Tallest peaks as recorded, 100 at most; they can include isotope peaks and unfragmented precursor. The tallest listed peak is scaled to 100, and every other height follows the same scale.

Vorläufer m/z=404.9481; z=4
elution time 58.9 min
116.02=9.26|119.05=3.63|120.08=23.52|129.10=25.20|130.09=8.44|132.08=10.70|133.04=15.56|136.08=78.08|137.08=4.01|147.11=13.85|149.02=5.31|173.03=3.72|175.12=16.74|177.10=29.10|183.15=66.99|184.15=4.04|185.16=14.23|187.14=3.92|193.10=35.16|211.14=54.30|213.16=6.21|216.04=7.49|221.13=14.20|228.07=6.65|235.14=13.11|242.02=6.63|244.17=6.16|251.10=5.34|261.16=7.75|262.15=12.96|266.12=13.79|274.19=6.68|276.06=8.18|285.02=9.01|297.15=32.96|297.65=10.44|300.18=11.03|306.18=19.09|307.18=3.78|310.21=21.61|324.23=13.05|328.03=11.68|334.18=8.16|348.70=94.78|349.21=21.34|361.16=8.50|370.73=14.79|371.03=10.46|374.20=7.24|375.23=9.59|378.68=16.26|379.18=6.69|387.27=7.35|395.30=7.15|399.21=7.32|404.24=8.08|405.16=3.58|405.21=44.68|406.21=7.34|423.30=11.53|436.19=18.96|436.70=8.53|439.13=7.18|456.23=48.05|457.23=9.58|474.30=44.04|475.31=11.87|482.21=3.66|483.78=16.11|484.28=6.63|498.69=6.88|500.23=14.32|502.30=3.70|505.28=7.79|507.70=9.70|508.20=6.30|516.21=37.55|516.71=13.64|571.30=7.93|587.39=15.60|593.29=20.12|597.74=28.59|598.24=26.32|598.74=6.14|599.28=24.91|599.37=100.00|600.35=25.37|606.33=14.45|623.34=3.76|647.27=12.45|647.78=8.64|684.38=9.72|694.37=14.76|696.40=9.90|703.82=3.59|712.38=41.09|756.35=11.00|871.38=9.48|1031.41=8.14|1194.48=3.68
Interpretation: LPLVYC(cam)DYHGHSR (0.99)
Elemental formula: C72H105N21O20S
Precursor error: +4.2 ppm
Share of listed intensity explained: 41%
From protein: Cytosolic carboxypeptidase 1 (AGTPBP1, Q9UPW5)
Protein's organism: Homo sapiens
Annotation:
* 175.12 = y1
* 262.15 = y2
* 399.21 = y3
* 456.23 = y4
* 593.29 = y5
* 297.15 = y5 2+
* 756.35 = y6
* 378.68 = y6 2+
* 871.38 = y7
* 436.19 = y7 2+
* 1031.41 = y8
* 516.21 = y8 2+
* 1194.48 = y9
* 597.74 = y9 2+
* 647.27 = y10 2+
* 703.82 = y11 2+
* 211.14 = b2
* 324.23 = b3
* 423.30 = b4
* 507.70 = y8-NH3 2+
* 183.15 = a2
* 395.30 = a4
* 310.21 = internal PLV
* 439.13 = internal YC(cam)D
* 133.04 = imm. C(cam)
* 136.08 = imm. Y
* 137.08 = imm. Y 13C
* 184.15 = a2 13C
* 297.65 = y5 2+ 13C
* 379.18 = y6 2+ 13C
* 436.70 = y7 2+ 13C
* 457.23 = y4 13C
* 508.20 = y8-NH3 2+ 13C
* 516.71 = y8 2+ 13C
* 598.24 = y9 2+ 13C
* 598.74 = y9 2+ 13C2
* 647.78 = y10 2+ 13C

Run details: Sample organism: Homo sapiens. The enzyme used for digestion was trypsin. Fragmentation was carried out by HCD.